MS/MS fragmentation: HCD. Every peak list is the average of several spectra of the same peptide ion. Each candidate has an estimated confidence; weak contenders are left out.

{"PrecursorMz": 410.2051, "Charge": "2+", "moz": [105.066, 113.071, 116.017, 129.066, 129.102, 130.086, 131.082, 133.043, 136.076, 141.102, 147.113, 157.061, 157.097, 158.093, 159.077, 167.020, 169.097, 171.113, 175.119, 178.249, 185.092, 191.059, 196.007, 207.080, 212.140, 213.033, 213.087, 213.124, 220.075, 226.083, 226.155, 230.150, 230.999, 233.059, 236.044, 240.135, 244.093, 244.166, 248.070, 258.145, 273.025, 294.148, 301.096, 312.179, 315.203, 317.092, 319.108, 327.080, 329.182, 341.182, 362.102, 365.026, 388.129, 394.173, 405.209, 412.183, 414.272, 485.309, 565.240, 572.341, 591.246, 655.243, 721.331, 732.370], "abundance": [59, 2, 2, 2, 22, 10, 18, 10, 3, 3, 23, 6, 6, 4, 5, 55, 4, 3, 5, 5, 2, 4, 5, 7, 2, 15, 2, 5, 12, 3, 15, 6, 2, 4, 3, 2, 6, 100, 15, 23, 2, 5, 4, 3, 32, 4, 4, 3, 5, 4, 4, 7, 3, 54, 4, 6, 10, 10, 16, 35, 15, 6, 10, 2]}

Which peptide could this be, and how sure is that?
* SC[Carbamidomethyl]SAVAPK (99%)

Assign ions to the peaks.
y2 at 244.166; y6 at 572.341; y3 at 315.203; internal SAV at 258.145; y1 at 147.113; y1-H2O at 129.102; b2 at 248.070; y2-H2O at 226.155; a2 at 220.075; y5 at 485.309; y1-NH3 at 130.086; y4 at 414.272; imm. C(cam) at 133.043; internal SAVA at 329.182; internal C[Carbamidomethyl]SA-H2O at 301.096; internal C[Carbamidomethyl]SA at 319.108; b3-H2O at 317.092; b4-H2O at 388.129; internal SAV-H2O at 240.135; y7 at 732.370